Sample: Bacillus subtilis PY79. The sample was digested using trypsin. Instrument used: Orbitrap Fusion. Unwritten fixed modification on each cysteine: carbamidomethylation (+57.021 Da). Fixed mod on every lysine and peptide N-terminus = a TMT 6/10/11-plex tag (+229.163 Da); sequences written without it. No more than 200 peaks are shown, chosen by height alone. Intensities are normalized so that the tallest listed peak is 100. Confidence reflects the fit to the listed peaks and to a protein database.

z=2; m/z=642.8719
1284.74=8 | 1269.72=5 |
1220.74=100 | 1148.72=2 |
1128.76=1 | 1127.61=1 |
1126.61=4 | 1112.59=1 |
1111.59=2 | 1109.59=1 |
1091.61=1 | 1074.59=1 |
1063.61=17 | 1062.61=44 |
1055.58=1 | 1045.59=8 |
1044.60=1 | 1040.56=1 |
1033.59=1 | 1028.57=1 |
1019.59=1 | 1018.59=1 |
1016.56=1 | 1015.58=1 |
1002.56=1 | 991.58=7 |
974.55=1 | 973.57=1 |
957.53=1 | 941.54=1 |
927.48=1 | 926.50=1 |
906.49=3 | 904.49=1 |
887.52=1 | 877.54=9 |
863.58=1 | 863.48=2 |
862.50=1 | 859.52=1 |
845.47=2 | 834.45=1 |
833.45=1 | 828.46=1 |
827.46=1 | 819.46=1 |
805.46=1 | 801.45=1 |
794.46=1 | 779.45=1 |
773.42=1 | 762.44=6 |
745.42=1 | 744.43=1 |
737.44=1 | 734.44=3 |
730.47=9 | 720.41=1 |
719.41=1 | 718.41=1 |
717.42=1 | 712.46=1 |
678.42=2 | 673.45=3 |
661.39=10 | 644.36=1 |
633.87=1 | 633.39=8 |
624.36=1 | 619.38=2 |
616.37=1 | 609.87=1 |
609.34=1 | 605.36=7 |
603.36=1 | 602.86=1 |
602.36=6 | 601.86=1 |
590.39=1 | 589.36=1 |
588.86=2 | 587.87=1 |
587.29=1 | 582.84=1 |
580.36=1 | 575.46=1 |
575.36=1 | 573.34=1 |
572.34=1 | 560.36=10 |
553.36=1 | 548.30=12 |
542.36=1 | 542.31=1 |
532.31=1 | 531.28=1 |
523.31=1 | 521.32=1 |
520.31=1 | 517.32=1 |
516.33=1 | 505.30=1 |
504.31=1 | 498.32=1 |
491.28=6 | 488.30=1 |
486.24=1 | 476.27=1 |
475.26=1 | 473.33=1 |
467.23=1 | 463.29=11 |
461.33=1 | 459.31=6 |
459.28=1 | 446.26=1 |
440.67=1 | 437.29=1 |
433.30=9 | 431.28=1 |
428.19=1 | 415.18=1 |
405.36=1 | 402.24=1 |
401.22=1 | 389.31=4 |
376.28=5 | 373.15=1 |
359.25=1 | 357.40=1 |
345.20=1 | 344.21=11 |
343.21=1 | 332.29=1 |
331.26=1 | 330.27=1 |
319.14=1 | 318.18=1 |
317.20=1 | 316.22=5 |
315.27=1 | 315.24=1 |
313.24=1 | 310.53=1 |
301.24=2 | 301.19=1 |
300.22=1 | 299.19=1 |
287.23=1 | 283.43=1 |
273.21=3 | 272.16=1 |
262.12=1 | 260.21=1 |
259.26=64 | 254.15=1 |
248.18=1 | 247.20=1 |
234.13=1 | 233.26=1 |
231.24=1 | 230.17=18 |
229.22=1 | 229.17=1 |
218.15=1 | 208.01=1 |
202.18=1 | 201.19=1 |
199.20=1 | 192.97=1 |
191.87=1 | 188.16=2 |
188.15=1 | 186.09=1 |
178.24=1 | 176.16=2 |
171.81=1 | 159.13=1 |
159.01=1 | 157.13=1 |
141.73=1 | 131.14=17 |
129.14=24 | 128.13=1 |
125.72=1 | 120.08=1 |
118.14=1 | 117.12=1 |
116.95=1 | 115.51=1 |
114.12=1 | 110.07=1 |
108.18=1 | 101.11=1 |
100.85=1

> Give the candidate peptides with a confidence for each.
- NFGITM(+15.99)K, probability 99%

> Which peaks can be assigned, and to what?
ion	m/z
y1	376.28
y2	523.31
y3	624.36
y4	737.44
y5	794.46
y6	941.54
b1	344.21
b2	491.28
b3	548.30
b4	661.39
b5	762.44
y1-NH3	359.25
y2-CH4SO	459.31
y3-CH4SO	560.36
y4-CH4SO	673.45
y5-CH4SO	730.47
y6-CH4SO	877.54
b3-NH3	531.28
b5-H2O	744.43
b6-CH4SO	845.47
a1	316.22
a2	463.29
a3	520.31
a4	633.39
a5	734.44
prec-H2O++	633.87
prec	1284.74
F immonium	120.08
cleaved tag	230.17
reporter ion	128.13
reporter ion	129.14
reporter ion	131.14
a3 isotope	521.32

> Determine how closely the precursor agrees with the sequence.
The calculated m/z equals 642.8729; accordingly, the error equals -1.6 ppm.

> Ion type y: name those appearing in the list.
y1, y2, y3, y4, y5 and y6.

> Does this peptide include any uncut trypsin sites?
Zero.

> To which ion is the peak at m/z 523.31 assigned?
What appears at m/z 523.31 is y2, namely the last 2 residues (MK), charge 1+.